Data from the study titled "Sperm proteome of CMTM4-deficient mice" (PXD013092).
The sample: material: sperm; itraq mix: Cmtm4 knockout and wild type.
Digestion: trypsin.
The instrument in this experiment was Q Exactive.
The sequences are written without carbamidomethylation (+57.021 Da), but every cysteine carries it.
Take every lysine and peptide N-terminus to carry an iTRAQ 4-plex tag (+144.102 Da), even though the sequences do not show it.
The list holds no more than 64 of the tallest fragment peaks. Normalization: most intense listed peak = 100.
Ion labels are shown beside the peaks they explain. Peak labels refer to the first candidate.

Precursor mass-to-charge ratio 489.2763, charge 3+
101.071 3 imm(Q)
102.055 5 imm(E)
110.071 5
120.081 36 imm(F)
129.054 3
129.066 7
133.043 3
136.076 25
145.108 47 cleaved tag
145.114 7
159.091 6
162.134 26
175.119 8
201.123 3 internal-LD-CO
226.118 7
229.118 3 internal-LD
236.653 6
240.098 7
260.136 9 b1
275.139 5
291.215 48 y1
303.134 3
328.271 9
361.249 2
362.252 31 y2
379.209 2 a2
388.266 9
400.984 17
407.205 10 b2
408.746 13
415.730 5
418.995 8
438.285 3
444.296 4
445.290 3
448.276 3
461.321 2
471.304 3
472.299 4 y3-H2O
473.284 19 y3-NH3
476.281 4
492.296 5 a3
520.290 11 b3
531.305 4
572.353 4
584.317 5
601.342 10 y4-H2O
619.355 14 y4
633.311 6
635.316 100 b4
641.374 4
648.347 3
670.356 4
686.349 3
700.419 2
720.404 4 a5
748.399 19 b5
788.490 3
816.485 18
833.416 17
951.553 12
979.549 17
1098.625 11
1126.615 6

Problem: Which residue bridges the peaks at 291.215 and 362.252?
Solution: That is a gap of 71.037, so it matches alanine (A) (residue mass 71.037).

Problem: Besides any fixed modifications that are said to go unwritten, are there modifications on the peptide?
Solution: No, there is none to report.

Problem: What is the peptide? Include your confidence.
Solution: DFLDLVEQAK
Match probability: 99%

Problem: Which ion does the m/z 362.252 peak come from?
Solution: At m/z 362.252: y2, corresponding to the last 2 residues (AK), charge 1+.